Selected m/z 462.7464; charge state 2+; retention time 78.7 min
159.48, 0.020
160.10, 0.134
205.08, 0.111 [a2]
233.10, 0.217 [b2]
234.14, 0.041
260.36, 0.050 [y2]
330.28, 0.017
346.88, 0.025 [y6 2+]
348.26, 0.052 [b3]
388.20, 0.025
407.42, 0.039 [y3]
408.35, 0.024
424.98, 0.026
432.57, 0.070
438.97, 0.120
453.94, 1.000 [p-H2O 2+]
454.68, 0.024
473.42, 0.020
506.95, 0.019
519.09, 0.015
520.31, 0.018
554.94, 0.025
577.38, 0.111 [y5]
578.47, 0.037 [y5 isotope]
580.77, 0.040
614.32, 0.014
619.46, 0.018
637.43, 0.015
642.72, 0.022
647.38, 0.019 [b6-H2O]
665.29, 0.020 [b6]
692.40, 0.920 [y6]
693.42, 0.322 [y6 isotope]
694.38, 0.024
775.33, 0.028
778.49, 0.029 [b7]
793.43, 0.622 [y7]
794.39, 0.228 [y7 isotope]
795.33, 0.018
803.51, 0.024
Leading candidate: MTDGLFLK
Confidence: 99%
Lower-ranked matches: -
Formula: C42H69N9O12S
Calculated mass: 923.4786 Da
Backbone bonds with an ion: 6 of 7
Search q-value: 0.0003
Observed mass: 923.478 Da
Order not fixed by the main ion series: G4-L5

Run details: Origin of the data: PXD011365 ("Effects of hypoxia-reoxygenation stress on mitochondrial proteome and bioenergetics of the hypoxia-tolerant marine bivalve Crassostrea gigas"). The sample was prepared from Magallana gigas. Conditions of this sample: material: gill mitochondria; extract: phosphoprotein-enriched mitochondrial proteins. Digestion of the proteins employed trypsin. The experiment used CID for fragmentation. Fragment tolerance: 0.5 m/z.